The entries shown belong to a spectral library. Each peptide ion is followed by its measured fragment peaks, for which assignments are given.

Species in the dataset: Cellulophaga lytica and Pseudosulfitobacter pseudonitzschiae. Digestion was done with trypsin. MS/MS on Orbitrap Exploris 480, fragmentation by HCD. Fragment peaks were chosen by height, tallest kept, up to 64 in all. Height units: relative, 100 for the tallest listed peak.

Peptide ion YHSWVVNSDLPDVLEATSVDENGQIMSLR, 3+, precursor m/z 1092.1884
[129.102,11]
[136.076,11] imm. Y
[147.113,11]
[175.119,17] y1
[213.087,26] internal-PD
[215.139,25]
[243.134,13]
[260.197,18]
[289.163,11]
[300.156,14]
[301.129,14] b2
[312.156,25] internal-PDV
[314.171,20] internal-LEA
[375.236,38] y3
[425.240,12] internal-LPDV
[474.329,11]
[506.276,41] y4
[554.284,18] internal-PDVLE
[619.364,22] y5
[625.324,12] internal-PDVLEA
[673.311,21] b5
[707.330,13] b12^2
[747.392,19]
[756.861,27] b13^2
[772.377,22] b6
[804.440,28] y7
[813.402,15] b14^2
[836.956,58]
[877.929,15] b15^2
[918.486,33] y8
[938.501,13]
[956.477,14]
[962.152,26]
[968.510,31]
[995.544,13]
[1011.536,20]
[1047.529,31] y9
[1080.571,23]
[1086.244,58]
[1088.480,23] b9
[1125.560,11]
[1145.545,14]
[1162.554,100] y10
[1166.146,14]
[1173.559,12]
[1183.073,21]
[1201.565,70] b10
[1234.663,12]
[1239.617,28]
[1261.621,42] y11
[1263.186,47]
[1310.727,15]
[1348.655,69] y12
[1353.207,14]
[1353.652,14]
[1356.240,17]
[1406.761,21]
[1413.658,15] b12
[1432.222,19]
[1449.707,28] y13
[1512.716,15] b13
[1520.738,18] y14
[1602.814,17]
[1672.902,12]
Conf.: probable, 90%

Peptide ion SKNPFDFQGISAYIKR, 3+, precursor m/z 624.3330
[101.071,8] imm. Q
[120.081,35] imm. F
[129.102,65]
[132.102,5]
[136.076,5] imm. Y
[175.119,15] y1
[191.118,28]
[198.124,5] b2-H2O
[201.123,7] internal-IS
[208.109,6]
[216.098,8]
[216.134,41] b2
[217.135,10]
[219.113,13]
[229.120,6]
[233.149,12]
[271.141,5]
[290.186,7] y4^2
[303.215,7] y2
[312.167,6] b3-H2O
[329.182,9] internal-GISA
[330.176,30] b3
[359.173,5] internal-NPF
[360.155,16] internal-PFD
[369.219,16] y6^2
[388.229,7]
[416.299,9] y3
[454.271,6] y8^2
[463.181,7]
[474.199,10] internal-NPFD
[487.299,9]
[507.225,5] internal-PFDF
[509.792,5] y9-NH3^2
[511.237,6] b9^2
[574.307,6]
[579.361,22] y4
[591.836,6] y10^2
[635.284,7] internal-PFDFQ
[649.350,6] y11^2
[650.400,23] y5
[663.354,5]
[689.326,12] b6
[692.302,5] internal-PFDFQG
[722.890,7] y12^2
[723.381,5]
[737.431,100] y6
[762.400,5] y13-H2O^2
[762.898,9] y13-NH3^2
[771.410,58] y13^2
[777.380,5]
[804.348,6]
[819.920,9] y14-NH3^2
[828.431,19] y14^2
[828.932,22] y14^2+i
[836.397,5] b7
[850.520,14] y7
[903.429,5]
[907.539,59] y8
[1004.453,5] b9-NH3
[1021.474,15] b9
[1035.594,17] y9
[1073.565,6]
[1182.665,9] y10
[1297.685,12] y11
Conf.: confident, 99%

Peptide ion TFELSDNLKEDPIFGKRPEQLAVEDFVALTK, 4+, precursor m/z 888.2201
[120.081,14] imm. F
[129.103,10] y1-H2O
[136.076,7]
[147.113,10] y1
[215.139,10] internal-LT
[221.129,100] a2
[243.136,6] internal-EL
[248.162,10] y2
[249.123,43] b2
[361.244,7] y3
[378.166,27] b3
[432.283,11] y4
[491.251,6] b4
[646.806,7] b11^2
[647.373,7]
[678.415,11] y6
[695.330,6] b12^2
[744.403,6]
[746.432,6]
[753.427,23] y20^3
[793.448,11] y7
[794.441,6]
[802.359,7]
[826.436,11]
[826.692,7]
[844.117,6]
[846.459,33]
[863.460,11]
[866.449,6]
[870.408,6]
[879.459,6]
[883.958,8] precursor-NH3^4
[920.457,5]
[922.499,22] y8
[938.477,6]
[951.036,16] y17^2
[953.535,6]
[958.163,7] b25^3
[958.481,9]
[990.555,8]
[991.547,11] y26^3
[1014.866,8]
[1015.545,6] y18-H2O^2
[1020.543,42] y27^3
[1021.514,28]
[1024.566,38] y18^2
[1044.500,8]
[1045.487,6]
[1058.238,32] y28^3
[1081.105,7] y19^2
[1092.608,7] y10
[1095.252,9]
[1095.584,28]
[1101.254,55] y29^3
[1119.535,7]
[1129.632,32] y20^2
[1150.607,9]
[1151.255,5]
[1187.641,8]
[1251.668,12] y22^2
[1265.130,6]
[1265.675,6]
[1292.604,15] b11
[1315.695,6]
Conf.: confident, 99%

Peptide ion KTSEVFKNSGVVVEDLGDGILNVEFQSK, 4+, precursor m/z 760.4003
[120.081,21] imm. F
[129.102,24] y1-H2O
[136.076,53]
[159.092,10] b3^2
[183.149,10]
[199.180,12]
[213.087,15]
[227.176,16]
[228.135,13]
[234.145,12] y2
[243.145,10]
[244.166,22]
[326.172,19]
[399.166,23]
[484.257,29]
[486.309,12]
[509.271,24] y4
[512.251,27]
[545.297,12] b5
[589.313,10] b11^2
[599.392,14]
[638.316,45] y5
[638.848,24] b12^2
[639.337,21]
[673.301,12]
[688.392,11] b13^2
[688.878,11]
[692.367,13] b6
[700.438,28]
[722.689,29]
[737.381,31] y6
[754.383,13]
[795.381,14]
[801.441,12]
[810.419,53] b15^2
[834.396,9] y7-NH3
[847.507,28]
[851.426,64] y7
[866.421,12]
[866.956,11] b16^2
[867.440,23]
[875.439,14]
[875.938,21]
[883.951,54]
[884.449,100]
[934.538,40]
[947.488,14] y8-NH3
[952.982,13] b18^2
[964.510,71] y8
[966.491,12]
[972.490,9] b19-H2O^2
[977.482,19]
[981.492,54] b19^2
[1024.043,10]
[1034.997,11]
[1038.042,16] b20^2
[1081.499,13]
[1083.531,11]
[1097.596,13]
[1106.596,10]
[1107.599,11]
[1181.535,14]
[1194.588,14]
[1293.670,10]
Conf.: confident, 99%